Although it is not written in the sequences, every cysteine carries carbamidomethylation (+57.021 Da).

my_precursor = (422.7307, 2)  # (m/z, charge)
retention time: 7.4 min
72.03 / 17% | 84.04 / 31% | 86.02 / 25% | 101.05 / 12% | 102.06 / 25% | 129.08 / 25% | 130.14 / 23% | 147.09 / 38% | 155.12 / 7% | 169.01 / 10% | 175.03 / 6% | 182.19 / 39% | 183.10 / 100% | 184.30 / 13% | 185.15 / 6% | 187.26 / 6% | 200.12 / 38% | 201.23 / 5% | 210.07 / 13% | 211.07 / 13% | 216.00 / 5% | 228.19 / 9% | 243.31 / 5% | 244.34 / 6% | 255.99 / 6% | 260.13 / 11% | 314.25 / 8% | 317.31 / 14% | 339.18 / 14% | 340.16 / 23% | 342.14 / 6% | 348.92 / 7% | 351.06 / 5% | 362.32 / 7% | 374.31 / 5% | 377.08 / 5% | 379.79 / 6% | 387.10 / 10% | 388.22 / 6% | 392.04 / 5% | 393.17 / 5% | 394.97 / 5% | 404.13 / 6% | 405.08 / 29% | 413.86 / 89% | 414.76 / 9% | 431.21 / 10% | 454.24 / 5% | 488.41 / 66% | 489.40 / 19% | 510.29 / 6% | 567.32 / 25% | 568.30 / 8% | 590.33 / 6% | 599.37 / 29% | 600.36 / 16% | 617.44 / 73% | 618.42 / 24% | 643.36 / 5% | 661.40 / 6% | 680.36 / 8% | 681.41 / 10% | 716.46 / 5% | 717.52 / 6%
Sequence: QVEGGGGLK - near certain
Modified residues: none | Monoisotopic mass: 843.4450 Da | Error: +2.1 ppm | Explained intensity: 51% | Bonds covered: 8 of 8 | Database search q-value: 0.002 | Protein match: MC family transporter, putative (TGME49_208790, A0A125YYK4) | Location: 162-170 | Taxon: Toxoplasma gondii | Measured neutral mass: 843.447 Da | Residues the ladder does not order: none
Peak labels:
m/z 72.03: V immonium
m/z 101.05: a1
m/z 147.09: y1
m/z 200.12: a2
m/z 228.19: b2
m/z 243.31: y2-NH3
m/z 260.13: y2
m/z 317.31: y3
m/z 339.18: b3-H2O
m/z 340.16: b3-NH3
m/z 374.31: y4
m/z 413.86: parent-H2O^2
m/z 431.21: y5
m/z 454.24: b5-NH3
m/z 488.41: y6
m/z 489.40: y6 13C
m/z 510.29: b6-H2O
m/z 567.32: b7-H2O
m/z 599.37: y7-H2O
m/z 617.44: y7
m/z 618.42: y7 13C
m/z 680.36: b8-H2O
m/z 681.41: b8-NH3
m/z 716.46: y8

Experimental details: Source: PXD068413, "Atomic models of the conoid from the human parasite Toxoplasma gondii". The material is from Toxoplasma gondii. Peptides were generated by digestion with trypsin. Acquisition instrument: Orbitrap Eclipse. The fragment scans are low resolution (about ±0.5 m/z).